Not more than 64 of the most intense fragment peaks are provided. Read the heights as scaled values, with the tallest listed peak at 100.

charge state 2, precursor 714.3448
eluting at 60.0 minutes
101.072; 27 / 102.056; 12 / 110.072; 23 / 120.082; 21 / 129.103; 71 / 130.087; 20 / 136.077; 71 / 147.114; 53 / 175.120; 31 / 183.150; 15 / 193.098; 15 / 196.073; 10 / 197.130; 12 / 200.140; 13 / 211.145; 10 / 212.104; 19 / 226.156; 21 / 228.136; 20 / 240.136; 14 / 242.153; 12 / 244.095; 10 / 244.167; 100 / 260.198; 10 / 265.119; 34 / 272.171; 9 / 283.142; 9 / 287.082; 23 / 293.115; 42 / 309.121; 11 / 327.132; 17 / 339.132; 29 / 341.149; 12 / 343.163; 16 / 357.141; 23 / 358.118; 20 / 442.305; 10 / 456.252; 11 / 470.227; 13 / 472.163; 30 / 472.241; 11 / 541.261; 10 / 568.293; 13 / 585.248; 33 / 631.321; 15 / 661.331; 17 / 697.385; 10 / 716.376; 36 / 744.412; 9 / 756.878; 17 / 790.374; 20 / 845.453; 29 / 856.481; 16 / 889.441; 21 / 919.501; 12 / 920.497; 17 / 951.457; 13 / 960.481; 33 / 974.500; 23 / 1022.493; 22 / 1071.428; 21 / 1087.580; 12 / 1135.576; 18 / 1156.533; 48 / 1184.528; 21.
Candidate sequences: {"YELANTNENLPK with a sodium ion in place of a proton (+21.982 Da) (unlocalised)": "90%"}
Source protein: Uncharacterized protein (CAALFM_C102650WA, A0A1D8PCU5)
Fragment ions:
| m/z | ion |
|---|---|
| 147.114 | y1 |
| 244.167 | y2 |
| 951.457 | y8 |
| 1022.493 | y9 |
| 1135.576 | y10 |
| 568.293 | y10^2+ |
| 293.115 | b2 |
| 1184.528 | b10 |
| 129.103 | y1-H2O |
| 130.087 | y1-NH3 |
| 226.156 | y2-H2O |
| 265.119 | a2 |
| 1156.533 | a10 |
| 102.056 | imm E |
| 136.077 | imm Y |

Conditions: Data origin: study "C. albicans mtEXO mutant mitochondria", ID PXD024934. Species of origin: Candida albicans. Protease used: trypsin. Spectra were recorded on LTQ Orbitrap Elite using HCD fragmentation.